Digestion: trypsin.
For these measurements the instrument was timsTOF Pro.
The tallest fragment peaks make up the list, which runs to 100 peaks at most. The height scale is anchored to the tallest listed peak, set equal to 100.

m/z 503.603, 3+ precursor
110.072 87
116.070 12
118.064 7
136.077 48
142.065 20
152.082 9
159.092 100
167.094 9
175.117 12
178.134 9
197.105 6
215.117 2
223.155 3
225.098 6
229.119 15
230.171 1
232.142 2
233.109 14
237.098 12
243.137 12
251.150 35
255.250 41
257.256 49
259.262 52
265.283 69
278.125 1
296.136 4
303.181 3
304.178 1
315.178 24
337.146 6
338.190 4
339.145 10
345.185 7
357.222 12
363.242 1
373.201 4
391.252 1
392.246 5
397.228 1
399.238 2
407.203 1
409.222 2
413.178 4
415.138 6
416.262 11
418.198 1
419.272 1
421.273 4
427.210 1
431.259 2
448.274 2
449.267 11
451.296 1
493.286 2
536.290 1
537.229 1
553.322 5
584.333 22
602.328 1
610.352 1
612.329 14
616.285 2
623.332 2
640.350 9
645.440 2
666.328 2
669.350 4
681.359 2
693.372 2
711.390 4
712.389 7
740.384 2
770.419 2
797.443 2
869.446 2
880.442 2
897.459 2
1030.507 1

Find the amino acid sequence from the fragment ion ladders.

The precursor is at m/z 503.603, its charge is 3+, and its neutral mass is 1507.787 Da.

With water plus a proton (19.018) as the starting point, the y ladder from the C-terminus reads:
y1 175.117: +156.099 = R
y2 232.142: +57.025 = G
y3 303.181: +71.039 = A
y4 416.262: +113.081 = L/I
y5 553.322: +137.060 = H
y6 640.350: +87.028 = S
y7 711.390: +71.040 = A
y8 897.459: +186.069 = W
From the last y ion up to MH+: 611.34 = a gap, not read here

The b ladder begins at 1.007 (a proton) and is read from the N-terminus:
b1 392.246: +391.239 = S with the terminal +304.21
b2 449.267: +57.021 = G
b3 612.329: +163.062 = Y
b5 869.446: +257.117 = a gap that could be A + W, or E + Q

The assignment is [TMTpro]-SGYWASHLAGR, and calculation gives its mass as 1507.786 Da. Caveat: nothing in these steps tells L from I.

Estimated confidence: 0.99
Annotated peaks: imm. W = 159.092 | imm. H = 110.072 | imm. Y = 136.077 | internal HL = 251.150 | a3+ = 584.333 | b3+ = 612.329 | y1+ = 175.117 | y4+ = 416.262 | b2+ = 449.267 | y6+ = 640.350 | internal SH = 225.098 | internal SH-CO = 197.105 | b1+ = 392.246 | y5+ = 553.322 | y7+ = 711.390 | internal ASH = 296.136 | a2+ = 421.273 | y3+ = 303.181 | internal HL-CO = 223.155 | y2+ = 232.142 | y8+ = 897.459 | b5+ = 869.446 | b2-H2O+ = 431.259 | y4-NH3+ = 399.238 | y7-H2O+ = 693.372 | y8-NH3+ = 880.442 | y6-NH3+ = 623.332 | y2-NH3+ = 215.117 | internal ASHL = 409.222 | y5-NH3+ = 536.290 | internal ASH-H2O = 278.125